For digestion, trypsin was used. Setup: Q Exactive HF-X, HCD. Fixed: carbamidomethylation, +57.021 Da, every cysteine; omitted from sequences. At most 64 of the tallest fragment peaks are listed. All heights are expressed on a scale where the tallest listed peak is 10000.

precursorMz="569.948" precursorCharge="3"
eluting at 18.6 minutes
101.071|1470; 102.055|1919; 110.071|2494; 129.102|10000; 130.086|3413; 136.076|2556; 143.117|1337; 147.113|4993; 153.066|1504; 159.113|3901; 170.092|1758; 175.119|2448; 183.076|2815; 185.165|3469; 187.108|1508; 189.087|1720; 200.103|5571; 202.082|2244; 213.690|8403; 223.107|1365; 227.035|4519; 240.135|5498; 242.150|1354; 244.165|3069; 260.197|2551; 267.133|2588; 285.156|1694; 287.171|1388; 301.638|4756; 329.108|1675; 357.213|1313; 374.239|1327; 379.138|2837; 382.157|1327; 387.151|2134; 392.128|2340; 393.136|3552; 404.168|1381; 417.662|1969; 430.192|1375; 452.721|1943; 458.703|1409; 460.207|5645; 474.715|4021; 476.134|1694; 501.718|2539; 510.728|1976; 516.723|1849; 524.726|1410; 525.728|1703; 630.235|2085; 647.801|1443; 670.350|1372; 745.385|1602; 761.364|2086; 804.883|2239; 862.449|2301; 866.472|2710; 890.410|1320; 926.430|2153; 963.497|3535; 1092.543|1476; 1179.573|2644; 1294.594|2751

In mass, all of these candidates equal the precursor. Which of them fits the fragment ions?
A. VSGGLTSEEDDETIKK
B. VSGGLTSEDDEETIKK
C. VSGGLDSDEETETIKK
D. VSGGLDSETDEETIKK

D (VSGGLDSETDEETIKK). b and y ions matched: 6 for A, 7 for B, 8 for C and 10 for D.

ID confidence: 99%
Marked peaks: immonium E at 102.06, y1-H2O at 129.10, y1-NH3 at 130.09, y1 at 147.11, a2 at 159.11, b2 at 187.11, y11++ at 647.80, y14++ at 761.36, y15++ at 804.88, y7 at 862.45, y8 at 963.50, y9 at 1092.54, y10 at 1179.57, y11 at 1294.59